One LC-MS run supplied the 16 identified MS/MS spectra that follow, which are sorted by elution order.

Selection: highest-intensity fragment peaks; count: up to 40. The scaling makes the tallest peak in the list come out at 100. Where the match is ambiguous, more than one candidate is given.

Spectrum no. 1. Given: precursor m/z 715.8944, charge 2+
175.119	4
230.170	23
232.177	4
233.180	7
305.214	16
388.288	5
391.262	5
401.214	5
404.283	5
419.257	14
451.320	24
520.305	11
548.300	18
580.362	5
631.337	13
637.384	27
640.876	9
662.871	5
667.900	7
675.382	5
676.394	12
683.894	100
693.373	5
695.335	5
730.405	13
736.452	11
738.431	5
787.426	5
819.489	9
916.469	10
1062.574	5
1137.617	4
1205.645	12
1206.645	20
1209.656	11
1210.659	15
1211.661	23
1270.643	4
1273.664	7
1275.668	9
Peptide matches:
1. [TMTpro]-NEM[Oxidation]VGEK[TMTpro], probability 0.99
Elemental formula: C48[13C]14H105N11[15N]4O20S
Calculated mass: 1429.7732 Da
Fragment assignments:
305.214 tag ion
391.262 a1
419.257 b1
451.320 y1
520.305 a2
548.300 b2
580.362 y2
631.337 b3-CH4SO
637.384 y3
683.894 precursor-CH4SO++
695.335 b3
730.405 b4-CH4SO
736.452 y4
787.426 b5-CH4SO
819.489 y5-CH4SO
916.469 b6-CH4SO

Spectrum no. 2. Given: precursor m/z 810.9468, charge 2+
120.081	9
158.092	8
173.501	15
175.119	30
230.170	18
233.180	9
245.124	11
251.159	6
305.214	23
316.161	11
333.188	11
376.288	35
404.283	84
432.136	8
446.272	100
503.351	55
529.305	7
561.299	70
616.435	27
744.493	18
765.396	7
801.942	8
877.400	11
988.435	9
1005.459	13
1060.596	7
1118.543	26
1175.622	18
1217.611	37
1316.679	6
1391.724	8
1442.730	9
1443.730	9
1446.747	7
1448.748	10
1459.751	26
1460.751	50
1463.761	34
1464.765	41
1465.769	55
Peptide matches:
1. [TMTpro]-VVIQSNDDIASR, probability 0.99
Elemental formula: C62[13C]7H118N18[15N]2O24
Calculated mass: 1619.8803 Da
Fragment assignments:
158.092 y1-NH3
175.119 y1
245.124 y2-NH3
305.214 tag ion
316.161 y3-NH3
333.188 y3
376.288 a1
404.283 b1
432.136 internal-SNDD
446.272 y4
503.351 b2
561.299 y5
616.435 b3
744.493 b4
801.942 precursor-H2O++
877.400 y8
988.435 y9-NH3
1005.459 y9
1060.596 b7
1118.543 y10
1175.622 b8
1217.611 y11

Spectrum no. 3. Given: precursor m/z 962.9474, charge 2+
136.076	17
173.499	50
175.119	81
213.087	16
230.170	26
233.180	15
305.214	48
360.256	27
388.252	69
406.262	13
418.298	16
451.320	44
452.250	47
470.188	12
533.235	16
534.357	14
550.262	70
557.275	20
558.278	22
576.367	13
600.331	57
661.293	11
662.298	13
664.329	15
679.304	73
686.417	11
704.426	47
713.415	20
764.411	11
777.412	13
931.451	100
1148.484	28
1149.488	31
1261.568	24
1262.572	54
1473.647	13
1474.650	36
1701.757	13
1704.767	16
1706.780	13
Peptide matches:
1. [TMTpro]-M[Oxidation]PDLPGAEDEPYDR, probability 0.90
Elemental formula: C76[13C]7H126N18[15N]2O30S
Calculated mass: 1923.8845 Da
Fragment assignments:
136.076 Y immonium
175.119 y1
305.214 tag ion
452.250 b1
470.188 internal-PGAED
533.235 y4-NH3
550.262 y4
600.331 b3-CH4SO
661.293 y5-H2O
664.329 b3
679.304 y5
713.415 b4-CH4SO
777.412 b4
1148.484 y10
1149.488 y10 M+1
1261.568 y11
1473.647 y13

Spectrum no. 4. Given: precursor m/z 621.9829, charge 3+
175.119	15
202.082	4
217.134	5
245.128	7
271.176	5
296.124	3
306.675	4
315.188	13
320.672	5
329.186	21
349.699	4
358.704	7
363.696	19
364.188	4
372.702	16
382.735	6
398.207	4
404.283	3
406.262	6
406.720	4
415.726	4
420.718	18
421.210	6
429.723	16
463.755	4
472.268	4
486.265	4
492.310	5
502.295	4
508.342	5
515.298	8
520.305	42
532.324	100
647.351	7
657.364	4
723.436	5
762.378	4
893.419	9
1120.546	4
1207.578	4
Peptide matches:
1. [TMTpro]-TNHSNIMDDPFIR, probability 0.99
Elemental formula: C74[13C]7H127N21[15N]2O25S
Calculated mass: 1862.9270 Da
Fragment assignments:
175.119 y1
202.082 internal-SN
217.134 internal-PF-CO
245.128 internal-PF
271.176 y2-NH3
320.672 b3-NH3++
329.186 b3++
363.696 b4-H2O++
364.188 b4-NH3++
372.702 b4++
406.262 b1
420.718 b5-H2O++
421.210 b5-NH3++
429.723 b5++
486.265 b6++
492.310 a2
502.295 b2-H2O
515.298 y4-NH3
520.305 b2
532.324 y4
647.351 y5
657.364 b3
762.378 y6
893.419 y7
1120.546 y9
1207.578 y10

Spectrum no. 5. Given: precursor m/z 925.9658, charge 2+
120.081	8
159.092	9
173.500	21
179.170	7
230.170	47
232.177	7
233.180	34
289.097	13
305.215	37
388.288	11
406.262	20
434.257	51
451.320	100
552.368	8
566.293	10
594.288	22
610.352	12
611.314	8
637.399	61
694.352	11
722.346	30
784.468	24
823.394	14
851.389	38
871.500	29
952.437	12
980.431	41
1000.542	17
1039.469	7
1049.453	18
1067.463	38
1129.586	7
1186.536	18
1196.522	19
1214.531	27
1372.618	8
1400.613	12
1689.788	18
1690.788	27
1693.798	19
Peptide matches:
1. [TMTpro]-EC[Carbamidomethyl]QEESFWK[TMTpro], probability 0.99
Elemental formula: C70[13C]14H125N15[15N]4O25S
Calculated mass: 1849.9166 Da
Fragment assignments:
120.081 F immonium
159.092 W immonium
289.097 internal-C[Carbamidomethyl]Q
305.215 tag ion
406.262 a1
434.257 b1
451.320 y1
566.293 a2
594.288 b2
637.399 y2
694.352 a3
722.346 b3
784.468 y3
823.394 a4
851.389 b4
871.500 y4
952.437 a5
980.431 b5
1000.542 y5
1039.469 a6
1049.453 b6-H2O
1067.463 b6
1129.586 y6
1186.536 a7
1196.522 b7-H2O
1214.531 b7
1372.618 a8
1400.613 b8

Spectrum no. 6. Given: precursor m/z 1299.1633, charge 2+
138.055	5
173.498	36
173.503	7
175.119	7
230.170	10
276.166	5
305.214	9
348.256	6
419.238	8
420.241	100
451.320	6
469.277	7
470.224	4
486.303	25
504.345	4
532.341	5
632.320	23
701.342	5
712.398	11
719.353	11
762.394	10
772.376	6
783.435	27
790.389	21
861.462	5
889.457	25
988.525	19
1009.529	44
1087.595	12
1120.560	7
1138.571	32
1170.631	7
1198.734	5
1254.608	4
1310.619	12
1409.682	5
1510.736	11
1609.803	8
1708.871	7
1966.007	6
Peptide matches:
1. [TMTpro]-DPDSAVVVTVGDEPEAPEPITR, probability 0.99
Elemental formula: C106[13C]7H182N26[15N]2O41
Calculated mass: 2596.3193 Da
Fragment assignments:
175.119 y1
276.166 y2
305.214 tag ion
420.241 b1
469.277 y4-NH3
470.224 internal-PDSAV
486.303 y4
632.320 b3
701.342 b4-H2O
712.398 y6
719.353 b4
762.394 a5
772.376 b5-H2O
783.435 y7
790.389 b5
861.462 a6
889.457 b6
988.525 b7
1009.529 y9
1087.595 b8
1120.560 y10-H2O
1138.571 y10
1170.631 b9-H2O
1310.619 y12
1409.682 y13
1510.736 y14
1609.803 y15
1708.871 y16
1966.007 y19

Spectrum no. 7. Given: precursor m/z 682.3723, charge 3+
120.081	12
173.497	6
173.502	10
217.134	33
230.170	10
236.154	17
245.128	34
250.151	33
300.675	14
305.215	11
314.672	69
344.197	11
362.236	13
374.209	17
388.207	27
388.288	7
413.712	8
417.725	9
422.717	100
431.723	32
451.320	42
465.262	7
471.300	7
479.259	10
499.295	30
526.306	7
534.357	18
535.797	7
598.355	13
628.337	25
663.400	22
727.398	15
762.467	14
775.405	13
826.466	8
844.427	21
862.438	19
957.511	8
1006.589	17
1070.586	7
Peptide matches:
1. [TMTpro]-GHEFSIPFVEM[Oxidation]K[TMTpro], probability 0.99
Elemental formula: C82[13C]14H147N17[15N]4O25S
Calculated mass: 2044.0949 Da
Fragment assignments:
120.081 F immonium
217.134 internal-PF-CO
245.128 internal-PF
250.151 b2++
305.215 tag ion
314.672 b3++
344.197 internal-PFV
362.236 b1
388.207 b4++
422.717 b5-H2O++
431.723 b5++
451.320 y1
471.300 a2
479.259 b6-H2O++
499.295 b2
534.357 y2-CH4SO
535.797 y6++
598.355 y2
628.337 b3
663.400 y3-CH4SO
727.398 y3
762.467 y4-CH4SO
775.405 b4
826.466 y4
844.427 b5-H2O
862.438 b5
957.511 b6-H2O
1006.589 y6-CH4SO
1070.586 y6

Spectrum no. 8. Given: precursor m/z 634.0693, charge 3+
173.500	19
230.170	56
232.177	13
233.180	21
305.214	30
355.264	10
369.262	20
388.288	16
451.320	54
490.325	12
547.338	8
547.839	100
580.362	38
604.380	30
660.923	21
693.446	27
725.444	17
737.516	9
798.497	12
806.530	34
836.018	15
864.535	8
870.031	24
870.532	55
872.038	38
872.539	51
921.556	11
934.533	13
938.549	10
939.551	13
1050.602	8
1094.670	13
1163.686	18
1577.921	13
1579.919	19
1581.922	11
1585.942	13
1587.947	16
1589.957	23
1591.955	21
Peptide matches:
1. [TMTpro]-K[TMTpro]LEDLLEK[TMTpro], probability 0.99
Elemental formula: C68[13C]21H153N13[15N]6O24
Calculated mass: 1899.1862 Da
Fragment assignments:
305.214 tag ion
369.262 b1++
451.320 y1
490.325 b3++
547.839 b4++
580.362 y2
604.380 b5++
660.923 b6++
693.446 y3
725.444 b7++
737.516 b1
806.530 y4
921.556 y5
1050.602 y6
1094.670 b4
1163.686 y7

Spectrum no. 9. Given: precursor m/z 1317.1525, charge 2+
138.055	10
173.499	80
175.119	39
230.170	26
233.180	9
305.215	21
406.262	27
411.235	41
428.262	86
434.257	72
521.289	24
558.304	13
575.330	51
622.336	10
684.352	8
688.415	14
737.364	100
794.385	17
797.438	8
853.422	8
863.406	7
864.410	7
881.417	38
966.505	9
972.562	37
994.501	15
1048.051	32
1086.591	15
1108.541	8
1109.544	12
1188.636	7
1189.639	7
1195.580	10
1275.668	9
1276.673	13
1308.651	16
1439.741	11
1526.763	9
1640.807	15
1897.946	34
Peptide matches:
1. [TMTpro]-ESTDGSINSYSSEGNLIFPGVR, probability 0.99
Elemental formula: C107[13C]7H178N28[15N]2O41
Calculated mass: 2632.2941 Da
Fragment assignments:
175.119 y1
305.215 tag ion
406.262 a1
411.235 y4-NH3
428.262 y4
434.257 b1
521.289 b2
558.304 y5-NH3
575.330 y5
622.336 b3
688.415 y6
737.364 b4
794.385 b5
853.422 a6
863.406 b6-H2O
864.410 b6-H2O M+1
881.417 b6
966.505 a7
972.562 y9
994.501 b7
1108.541 b8
1188.636 y11
1189.639 y11 M+1
1195.580 b9
1275.668 y12
1276.673 y12 M+1
1308.651 precursor-NH3++

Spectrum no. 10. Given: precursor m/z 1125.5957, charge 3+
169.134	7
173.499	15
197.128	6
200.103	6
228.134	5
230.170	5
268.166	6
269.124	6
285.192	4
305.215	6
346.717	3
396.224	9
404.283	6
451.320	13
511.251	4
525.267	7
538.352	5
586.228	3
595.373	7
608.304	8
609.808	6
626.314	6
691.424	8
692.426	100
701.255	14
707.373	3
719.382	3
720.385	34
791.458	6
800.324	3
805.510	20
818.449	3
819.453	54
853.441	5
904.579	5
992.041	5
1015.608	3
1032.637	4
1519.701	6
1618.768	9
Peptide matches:
1. [TMTpro]-VNSDVPGNMADDVPVAQETVQVIPGSK[TMTpro], probability 0.90
Elemental formula: C133[13C]14H242N34[15N]4O49S
Calculated mass: 3373.7685 Da
Fragment assignments:
169.134 internal-VP-CO
197.128 internal-VP
200.103 internal-AQ
228.134 internal-VQ
268.166 internal-PVA
269.124 internal-PGN
305.215 tag ion
346.717 y4++
396.224 internal-PVAQ
404.283 b1
451.320 y1
525.267 internal-PVAQE
538.352 y2
586.228 internal-PGNMAD
595.373 y3
626.314 internal-PVAQET
692.426 y4
720.385 b4
791.458 a5
805.510 y5
819.453 b5
904.579 y6
1015.608 y7-NH3
1032.637 y7
1519.701 b12
1618.768 b13

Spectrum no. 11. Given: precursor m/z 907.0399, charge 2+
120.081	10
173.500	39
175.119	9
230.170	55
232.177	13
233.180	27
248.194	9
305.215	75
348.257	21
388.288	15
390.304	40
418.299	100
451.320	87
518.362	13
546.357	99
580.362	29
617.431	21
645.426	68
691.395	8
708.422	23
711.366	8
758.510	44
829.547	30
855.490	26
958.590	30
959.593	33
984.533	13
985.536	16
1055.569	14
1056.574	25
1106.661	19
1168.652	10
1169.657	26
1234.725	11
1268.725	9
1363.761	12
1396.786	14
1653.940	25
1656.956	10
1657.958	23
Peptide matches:
1. [TMTpro]-LQVLAEFQEK[TMTpro], probability 0.99
Elemental formula: C71[13C]14H139N15[15N]4O23
Calculated mass: 1812.0642 Da
Fragment assignments:
120.081 F immonium
305.215 tag ion
390.304 a1
418.299 b1
451.320 y1
518.362 a2
546.357 b2
580.362 y2
617.431 a3
645.426 b3
691.395 y3-NH3
708.422 y3
758.510 b4
829.547 b5
855.490 y4
958.590 b6
959.593 b6 M+1
984.533 y5
985.536 y5 M+1
1055.569 y6
1168.652 y7

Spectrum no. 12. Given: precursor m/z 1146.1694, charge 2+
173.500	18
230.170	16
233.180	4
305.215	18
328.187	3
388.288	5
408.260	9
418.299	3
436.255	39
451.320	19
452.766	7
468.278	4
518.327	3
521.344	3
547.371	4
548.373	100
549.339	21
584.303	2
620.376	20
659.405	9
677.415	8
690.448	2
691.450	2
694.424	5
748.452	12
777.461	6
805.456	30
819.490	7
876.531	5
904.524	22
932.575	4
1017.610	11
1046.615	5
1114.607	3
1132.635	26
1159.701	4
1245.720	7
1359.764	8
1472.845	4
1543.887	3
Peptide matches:
1. [TMTpro]-MIAGQVLDINLAAEPK[TMTpro], probability 0.99
Elemental formula: C90[13C]14H177N21[15N]4O29S
Calculated mass: 2290.3216 Da
Fragment assignments:
305.215 tag ion
328.187 internal-VLD
408.260 a1
436.255 b1
451.320 y1
521.344 a2
548.373 y2
549.339 b2
620.376 b3
659.405 y3-H2O
677.415 y3
748.452 y4
777.461 a5
805.456 b5
819.490 y5
876.531 a6
904.524 b6
932.575 y6
1017.610 b7
1046.615 y7
1132.635 b8
1159.701 y8
1245.720 b9
1359.764 b10
1472.845 b11
1543.887 b12

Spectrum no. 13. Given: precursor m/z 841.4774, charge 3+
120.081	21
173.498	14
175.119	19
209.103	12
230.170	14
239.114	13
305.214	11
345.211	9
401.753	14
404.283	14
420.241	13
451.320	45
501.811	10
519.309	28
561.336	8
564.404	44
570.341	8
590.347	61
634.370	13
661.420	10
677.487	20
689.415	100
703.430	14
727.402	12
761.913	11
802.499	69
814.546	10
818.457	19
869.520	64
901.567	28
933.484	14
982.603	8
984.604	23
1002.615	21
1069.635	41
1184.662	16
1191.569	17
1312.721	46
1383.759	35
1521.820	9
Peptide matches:
1. [TMTpro]-VDAVLVTHAGADSLPGLNSLLR, probability 0.99
Elemental formula: C105[13C]7H189N29[15N]2O34
Calculated mass: 2521.4189 Da
Fragment assignments:
175.119 y1
209.103 internal-HA
239.114 internal-TH
305.214 tag ion
404.283 b1
519.309 b2
561.336 b8-H2O++
570.341 b8++
590.347 b3
634.370 b10++
661.420 a4
689.415 b4
727.402 b12++
761.913 b13-H2O++
802.499 b5
818.457 b14-H2O++
869.520 y8
901.567 b6
982.603 y9
984.604 b7-H2O
1002.615 b7
1069.635 y10
1184.662 y11
1312.721 y13
1383.759 y14

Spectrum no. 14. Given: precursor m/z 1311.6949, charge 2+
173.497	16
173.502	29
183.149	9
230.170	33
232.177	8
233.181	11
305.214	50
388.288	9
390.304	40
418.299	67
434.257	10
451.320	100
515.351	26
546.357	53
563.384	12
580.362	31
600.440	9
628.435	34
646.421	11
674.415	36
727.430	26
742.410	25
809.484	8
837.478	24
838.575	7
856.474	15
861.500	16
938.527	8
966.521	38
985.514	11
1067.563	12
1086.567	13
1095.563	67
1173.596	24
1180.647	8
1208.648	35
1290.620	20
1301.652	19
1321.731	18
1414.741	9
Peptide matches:
1. [TMTpro]-LQQYEEIIQSTEEFEK[TMTpro], probability 0.99
Elemental formula: C105[13C]14H186N22[15N]4O39
Calculated mass: 2621.3722 Da
Fragment assignments:
305.214 tag ion
390.304 a1
418.299 b1
451.320 y1
546.357 b2
580.362 y2
646.421 a3
674.415 b3
727.430 y3
809.484 a4
837.478 b4
856.474 y4
938.527 a5
966.521 b5
985.514 y5
1067.563 a6
1086.567 y6
1095.563 b6
1173.596 y7
1180.647 a7
1208.648 b7
1301.652 y8
1321.731 b8
1414.741 y9

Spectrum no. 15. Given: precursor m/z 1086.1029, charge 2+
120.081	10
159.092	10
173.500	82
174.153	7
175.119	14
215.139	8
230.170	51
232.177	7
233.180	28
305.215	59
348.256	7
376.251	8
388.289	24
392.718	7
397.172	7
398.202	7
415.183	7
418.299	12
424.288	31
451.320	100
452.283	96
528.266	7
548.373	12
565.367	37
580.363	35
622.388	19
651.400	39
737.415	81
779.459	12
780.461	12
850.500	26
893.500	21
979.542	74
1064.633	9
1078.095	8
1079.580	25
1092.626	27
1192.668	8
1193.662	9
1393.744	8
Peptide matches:
1. [TMTpro]-FLGDIEIWNQAEK[TMTpro], probability 0.99
Elemental formula: C88[13C]14H157N19[15N]4O28
Calculated mass: 2170.1920 Da
Fragment assignments:
120.081 F immonium
159.092 W immonium
305.215 tag ion
415.183 internal-GDIE
424.288 a1
451.320 y1
452.283 b1
565.367 b2
580.363 y2
622.388 b3
651.400 y3
737.415 b4
779.459 y4
850.500 b5
893.500 y5
979.542 b6
1064.633 a7
1079.580 y6
1092.626 b7
1192.668 y7
1193.662 y7 M+1

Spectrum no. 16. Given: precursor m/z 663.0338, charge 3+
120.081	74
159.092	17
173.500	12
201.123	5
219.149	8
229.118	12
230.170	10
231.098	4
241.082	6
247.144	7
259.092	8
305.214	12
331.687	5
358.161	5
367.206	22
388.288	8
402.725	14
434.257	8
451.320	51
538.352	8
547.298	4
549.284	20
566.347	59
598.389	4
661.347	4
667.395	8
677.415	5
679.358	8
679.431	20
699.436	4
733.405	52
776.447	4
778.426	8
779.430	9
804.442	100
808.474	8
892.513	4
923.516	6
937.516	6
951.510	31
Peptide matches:
1. [TMTpro]-EDLAAFVEELDK[TMTpro], probability 0.99
Elemental formula: C77[13C]14H145N15[15N]4O29
Calculated mass: 1986.0807 Da
Fragment assignments:
120.081 F immonium
201.123 internal-DL-CO
219.149 internal-FV-CO
229.118 internal-DL
231.098 internal-EE-CO
241.082 internal-EE-H2O
247.144 internal-FV
259.092 internal-EE
305.214 tag ion
358.161 internal-VEE
434.257 b1
451.320 y1
549.284 b2
566.347 y2
679.431 y3
733.405 b4
776.447 a5
804.442 b5
808.474 y4
923.516 a6
937.516 y5
951.510 b6

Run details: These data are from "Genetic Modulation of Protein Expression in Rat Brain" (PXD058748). The sample derives from Rattus norvegicus. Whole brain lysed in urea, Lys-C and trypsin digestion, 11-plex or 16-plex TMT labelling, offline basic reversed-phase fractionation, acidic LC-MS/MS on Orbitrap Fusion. Sample details: material: whole brain. For digestion, trypsin was used. Fragmentation was carried out by HCD, with Orbitrap Fusion as the instrument.